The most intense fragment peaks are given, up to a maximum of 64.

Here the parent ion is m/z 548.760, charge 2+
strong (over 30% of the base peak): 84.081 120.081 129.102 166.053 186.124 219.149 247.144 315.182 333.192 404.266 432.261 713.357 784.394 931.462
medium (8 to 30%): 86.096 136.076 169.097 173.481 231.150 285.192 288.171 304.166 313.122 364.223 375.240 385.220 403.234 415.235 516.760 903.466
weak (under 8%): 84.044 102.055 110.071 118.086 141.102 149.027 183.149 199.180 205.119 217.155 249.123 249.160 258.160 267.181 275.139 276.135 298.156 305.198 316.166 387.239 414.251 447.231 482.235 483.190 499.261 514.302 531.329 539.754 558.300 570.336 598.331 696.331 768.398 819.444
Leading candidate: RIDNVDAFM[Oxidation] (almost certain)
PTMs: oxidation on M9 | Chemical formula: C46H73N13O16S | Theoretical neutral mass: 1095.5019 Da | Share of listed intensity explained: 31% | Organism: Homo sapiens
Annotated peaks: Imm-L/I = 86.10, y_1-CH4SO = 102.06, Imm-F = 120.08, y_1 = 166.05, y_2-CH4SO = 249.12, y_2 = 313.12, b_3 = 385.22, b_4-NH3 = 482.24, b_4 = 499.26, prec-CH4SO++ = 516.76, prec-H2O++ = 539.75, a_5 = 570.34, b_5 = 598.33, b_6-NH3 = 696.33, b_6 = 713.36, b_7 = 784.39, a_8 = 903.47, b_8 = 931.46

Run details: This sample is of Homo sapiens origin. Recorded for this sample: run type: fraction series; strain: SK-N-MC expressing HLA-A*02:01; material: cells; health: Ewing sarcoma; treatment: interferon gamma; dose: 100 IU/mL; time: 24 h; extract: HLA class I peptides (bb7.2 immunoprecipitation); fraction: 2. The analysis was done without digesting the sample with a protease. MS instrument: Orbitrap Fusion | fragmentation: HCD.